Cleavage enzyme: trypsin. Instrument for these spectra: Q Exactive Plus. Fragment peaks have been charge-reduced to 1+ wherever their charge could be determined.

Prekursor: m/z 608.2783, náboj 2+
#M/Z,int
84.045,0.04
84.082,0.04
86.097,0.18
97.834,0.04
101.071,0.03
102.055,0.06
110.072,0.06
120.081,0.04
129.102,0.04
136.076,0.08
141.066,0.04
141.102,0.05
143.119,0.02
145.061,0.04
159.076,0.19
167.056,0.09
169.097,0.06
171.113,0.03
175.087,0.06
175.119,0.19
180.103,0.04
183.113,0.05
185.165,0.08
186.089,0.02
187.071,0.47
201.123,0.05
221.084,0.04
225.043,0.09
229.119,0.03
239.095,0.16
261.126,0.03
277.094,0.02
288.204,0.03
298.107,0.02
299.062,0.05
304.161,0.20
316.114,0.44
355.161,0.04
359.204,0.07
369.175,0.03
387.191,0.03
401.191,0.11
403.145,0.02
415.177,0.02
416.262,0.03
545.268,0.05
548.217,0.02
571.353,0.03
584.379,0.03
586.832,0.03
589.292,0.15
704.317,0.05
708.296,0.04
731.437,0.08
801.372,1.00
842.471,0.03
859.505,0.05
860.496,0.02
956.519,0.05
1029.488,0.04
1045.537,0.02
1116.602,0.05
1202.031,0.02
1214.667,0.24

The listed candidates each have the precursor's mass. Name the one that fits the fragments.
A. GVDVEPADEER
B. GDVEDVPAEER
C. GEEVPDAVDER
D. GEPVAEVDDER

C, peptide GEEVPDAVDER.

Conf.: near certain, 99%
Annotation: y7 = 801.372 | b2 = 187.071 | b3 = 316.114 | y2 = 304.161 | a2 = 159.076 | y1 = 175.119 | y5 = 589.292 | y7++ = 401.191 | Imm-E = 102.055 | internal EV-CO = 201.123 | y6 = 704.317 | y9 = 1029.488 | Imm-E-H2O = 84.045 | internal EV = 229.119 | internal AV = 171.113 | internal AV-CO = 143.119 | b3-H2O = 298.107 | b4 = 415.177